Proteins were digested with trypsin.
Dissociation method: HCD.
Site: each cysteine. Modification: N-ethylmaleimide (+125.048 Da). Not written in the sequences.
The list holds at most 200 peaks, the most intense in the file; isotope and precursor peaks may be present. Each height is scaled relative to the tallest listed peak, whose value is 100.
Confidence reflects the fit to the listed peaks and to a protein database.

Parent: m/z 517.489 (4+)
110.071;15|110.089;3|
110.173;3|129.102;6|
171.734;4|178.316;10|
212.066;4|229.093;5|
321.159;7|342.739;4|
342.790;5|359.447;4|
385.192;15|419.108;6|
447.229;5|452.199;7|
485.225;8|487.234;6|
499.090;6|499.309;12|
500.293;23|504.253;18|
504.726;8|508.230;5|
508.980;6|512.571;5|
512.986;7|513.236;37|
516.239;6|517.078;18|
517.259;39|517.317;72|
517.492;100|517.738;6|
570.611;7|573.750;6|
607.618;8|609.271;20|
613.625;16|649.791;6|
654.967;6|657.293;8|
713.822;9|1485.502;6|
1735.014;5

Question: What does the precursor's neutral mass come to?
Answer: Result 2065.927 Da; calc: (m/z − 1.00728) × 4.

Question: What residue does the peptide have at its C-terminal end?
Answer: Residue: arginine (R).

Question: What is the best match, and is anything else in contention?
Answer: NNEKQVHADFDAGHGSANR
Chance of being right: 99%

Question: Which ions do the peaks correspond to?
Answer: 110.071 imm H | 212.066 b2-NH3 | 229.093 b2 | 321.159 y6 2+ | 385.192 y8 2+ | 447.229 y4 | 452.199 y13 3+ | 485.225 y14 3+ | 487.234 y5-NH3 | 504.253 y5 | 512.986 p-H2O 4+ | 513.236 p-NH3 4+ | 517.492 p 4+ | 570.611 y16 3+ | 573.750 y11 2+ | 609.271 y12 2+ | 613.625 y17 3+ | 649.791 b11 2+ | 713.822 b13 2+

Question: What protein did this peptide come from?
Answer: Alpha/Beta hydrolase fold (FGENESH: predicted gene_15.184, A0A0K3CQQ8, Rhodotorula toruloides), residues 207 to 225.

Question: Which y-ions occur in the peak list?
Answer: y4, y5, y6, y8, y11, y12, y13, y14, y16 and y17.